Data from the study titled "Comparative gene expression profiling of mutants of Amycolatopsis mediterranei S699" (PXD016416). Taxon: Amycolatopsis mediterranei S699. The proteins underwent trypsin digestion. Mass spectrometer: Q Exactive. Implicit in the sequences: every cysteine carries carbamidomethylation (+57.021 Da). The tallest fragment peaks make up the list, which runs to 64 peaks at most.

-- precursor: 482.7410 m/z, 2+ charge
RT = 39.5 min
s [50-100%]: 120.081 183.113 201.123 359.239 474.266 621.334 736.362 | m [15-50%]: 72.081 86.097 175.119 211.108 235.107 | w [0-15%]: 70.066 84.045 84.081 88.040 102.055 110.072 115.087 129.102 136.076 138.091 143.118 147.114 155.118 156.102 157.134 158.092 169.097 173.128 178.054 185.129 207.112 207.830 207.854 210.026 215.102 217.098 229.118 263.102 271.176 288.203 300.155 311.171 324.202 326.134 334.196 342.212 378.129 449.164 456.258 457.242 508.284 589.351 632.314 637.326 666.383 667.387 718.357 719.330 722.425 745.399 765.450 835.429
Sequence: EVDFDALR
Match probability: 0.99
Runners-up: none
Mods: none
Chemical formula: C42H65N11O15
Monoisotopic mass: 963.4662 Da
Cleavages seen: 7 of 7
Protein match: Ribosome-binding ATPase YchF (ychF, A0A9R0P5J1)
Residues: 183-190
Organism: Amycolatopsis mediterranei
Order not fixed by the main ion series: none
Fragment annotation:
175.119 y1+
288.203 y2+
359.239 y3+
474.266 y4+
621.334 y5+
311.171 y5++
736.362 y6+
835.429 y7+
229.118 b2+
158.092 y1-NH3+
271.176 y2-NH3+
342.212 y3-NH3+
456.258 y4-H2O+
457.242 y4-NH3+
718.357 y6-H2O+
719.330 y6-NH3+
211.108 b2-H2O+
326.134 b3-H2O+
102.055 a1+
201.123 a2+
157.134 int. AL-CO
185.129 int. AL
215.102 int. VD
235.107 int. DF-CO
263.102 int. DF
300.155 int. DAL
378.129 int. DFD
449.164 int. DFDA
72.081 Imm-V
84.045 Imm-E-H2O
86.097 Imm-L/I
88.040 Imm-D
120.081 Imm-F